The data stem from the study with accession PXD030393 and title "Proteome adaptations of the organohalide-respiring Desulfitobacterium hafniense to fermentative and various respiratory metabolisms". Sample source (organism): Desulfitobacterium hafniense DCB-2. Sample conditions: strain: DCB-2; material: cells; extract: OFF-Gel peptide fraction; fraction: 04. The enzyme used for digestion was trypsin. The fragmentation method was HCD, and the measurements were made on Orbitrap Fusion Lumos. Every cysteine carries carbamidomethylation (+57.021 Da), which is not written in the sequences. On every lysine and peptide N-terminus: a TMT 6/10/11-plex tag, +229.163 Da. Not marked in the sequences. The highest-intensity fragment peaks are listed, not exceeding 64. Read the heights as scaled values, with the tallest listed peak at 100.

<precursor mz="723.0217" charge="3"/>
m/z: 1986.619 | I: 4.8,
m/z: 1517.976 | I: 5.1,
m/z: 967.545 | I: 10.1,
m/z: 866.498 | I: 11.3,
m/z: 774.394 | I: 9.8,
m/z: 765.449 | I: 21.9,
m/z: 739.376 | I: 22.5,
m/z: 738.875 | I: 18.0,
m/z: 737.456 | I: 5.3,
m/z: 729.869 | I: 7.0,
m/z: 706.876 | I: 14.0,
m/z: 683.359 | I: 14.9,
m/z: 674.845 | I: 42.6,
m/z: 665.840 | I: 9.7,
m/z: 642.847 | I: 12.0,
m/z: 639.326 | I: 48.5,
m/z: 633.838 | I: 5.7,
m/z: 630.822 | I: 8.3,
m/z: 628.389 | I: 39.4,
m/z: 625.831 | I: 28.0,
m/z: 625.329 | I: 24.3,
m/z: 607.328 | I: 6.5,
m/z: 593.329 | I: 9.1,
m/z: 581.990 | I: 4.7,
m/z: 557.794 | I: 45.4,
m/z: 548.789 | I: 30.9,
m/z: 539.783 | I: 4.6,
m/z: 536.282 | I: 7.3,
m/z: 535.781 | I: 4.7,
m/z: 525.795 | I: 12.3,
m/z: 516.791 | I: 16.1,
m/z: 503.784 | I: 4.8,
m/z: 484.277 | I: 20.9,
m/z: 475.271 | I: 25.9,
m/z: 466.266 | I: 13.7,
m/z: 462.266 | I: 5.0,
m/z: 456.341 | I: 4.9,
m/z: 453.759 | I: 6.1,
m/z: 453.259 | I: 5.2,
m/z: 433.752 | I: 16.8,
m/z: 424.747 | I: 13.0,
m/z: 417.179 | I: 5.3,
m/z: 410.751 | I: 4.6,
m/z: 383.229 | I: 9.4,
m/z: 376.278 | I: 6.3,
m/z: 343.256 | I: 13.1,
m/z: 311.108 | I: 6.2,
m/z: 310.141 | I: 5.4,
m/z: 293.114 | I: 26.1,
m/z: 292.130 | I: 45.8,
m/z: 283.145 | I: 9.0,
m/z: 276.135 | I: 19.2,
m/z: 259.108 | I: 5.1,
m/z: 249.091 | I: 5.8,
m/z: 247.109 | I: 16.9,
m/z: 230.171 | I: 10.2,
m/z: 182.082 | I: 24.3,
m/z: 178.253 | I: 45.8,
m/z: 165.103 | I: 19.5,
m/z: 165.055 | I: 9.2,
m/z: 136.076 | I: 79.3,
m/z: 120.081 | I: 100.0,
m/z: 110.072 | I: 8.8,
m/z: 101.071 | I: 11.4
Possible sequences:
1. IIGDHTTM[+15.9949]YAQAYFQY	very high
Theoretical neutral mass: 2166.0295 Da; Bond coverage: 13 of 15; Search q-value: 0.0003; Species: Desulfitobacterium hafniense; Measured neutral mass: 2166.043 Da; Specificity: one end was not made by the enzyme; Order not fixed by the main ion series: G3-D4, Y13-F14
Assigned peaks: 182.082: y1, 310.141: y2, 343.256: b1, 456.341: b2, 628.389: b4, 765.449: b5, 383.229: b5^2, 866.498: b6, 433.752: b6^2, 967.545: b7, 484.277: b7^2, 557.794: b8^2, 639.326: b9^2, 674.845: b10^2, 738.875: b11^2, 774.394: b12^2, 292.130: y2-H2O, 293.114: y2-NH3, 424.747: b6-H2O^2, 475.271: b7-H2O^2, 548.789: b8-H2O^2, 665.840: b10-H2O^2, 729.869: b11-H2O^2, 737.456: a5, 249.091: int TM[+15.9949], 276.135: int FQ, 311.108: int M[+15.9949]Y, 101.071: imm(Q), 110.072: imm(H), 120.081: imm(F), 136.076: imm(Y), 230.171: intact tag, 739.376: b11^2 M+1